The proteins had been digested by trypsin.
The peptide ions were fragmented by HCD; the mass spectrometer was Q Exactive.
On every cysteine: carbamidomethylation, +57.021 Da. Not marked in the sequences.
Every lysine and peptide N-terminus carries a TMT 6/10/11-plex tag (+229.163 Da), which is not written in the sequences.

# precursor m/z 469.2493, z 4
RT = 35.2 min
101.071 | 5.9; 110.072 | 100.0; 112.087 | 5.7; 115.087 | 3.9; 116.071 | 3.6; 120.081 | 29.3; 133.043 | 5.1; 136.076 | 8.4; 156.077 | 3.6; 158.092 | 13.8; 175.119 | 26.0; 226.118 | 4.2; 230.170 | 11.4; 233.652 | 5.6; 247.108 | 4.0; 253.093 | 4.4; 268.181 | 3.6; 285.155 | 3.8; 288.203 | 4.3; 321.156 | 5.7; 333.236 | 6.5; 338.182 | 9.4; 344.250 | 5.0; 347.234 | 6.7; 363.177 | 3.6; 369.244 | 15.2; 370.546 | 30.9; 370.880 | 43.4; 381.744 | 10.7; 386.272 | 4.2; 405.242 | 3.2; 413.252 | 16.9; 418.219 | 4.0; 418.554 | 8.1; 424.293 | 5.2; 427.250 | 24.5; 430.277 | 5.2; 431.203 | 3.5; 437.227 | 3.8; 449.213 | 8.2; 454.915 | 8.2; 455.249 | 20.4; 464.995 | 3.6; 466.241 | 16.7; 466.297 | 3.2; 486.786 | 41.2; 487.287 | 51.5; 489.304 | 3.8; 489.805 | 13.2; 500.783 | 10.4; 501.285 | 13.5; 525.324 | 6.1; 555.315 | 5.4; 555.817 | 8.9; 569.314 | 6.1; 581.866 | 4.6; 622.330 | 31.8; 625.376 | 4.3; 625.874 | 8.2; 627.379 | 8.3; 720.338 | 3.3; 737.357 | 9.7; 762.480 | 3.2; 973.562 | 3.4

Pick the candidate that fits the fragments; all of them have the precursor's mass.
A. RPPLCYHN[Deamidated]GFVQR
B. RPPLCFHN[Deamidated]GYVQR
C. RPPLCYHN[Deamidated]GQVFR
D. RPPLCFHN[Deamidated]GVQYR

RPPLCFHN[Deamidated]GVQYR, labeled D. Match counts for b and y ions: 4 for A, 10 for B, 4 for C and 12 for D.

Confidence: near certain
Assigned peaks: Q immonium 101.071; H immonium 110.072; R-NH3 immonium 112.087; F immonium 120.081; C(cam) immonium 133.043; Y immonium 136.076; y1-NH3 158.092; y1 175.119; whole tag 230.170; b2-NH3++ 233.652; int HN[Deamidated] 253.093; int GVQ 285.155; y2-NH3 321.156; y2 338.182; b4++ 347.234; b1 386.272; b8+++ 418.219; b5++ 427.250; b9+++ 437.227; y3-NH3 449.213; p-NH3++++ 464.995; y3 466.241; b2-NH3 466.297; b6++ 500.783; b7++ 569.314; y5 622.330; y6-NH3 720.338; y6 737.357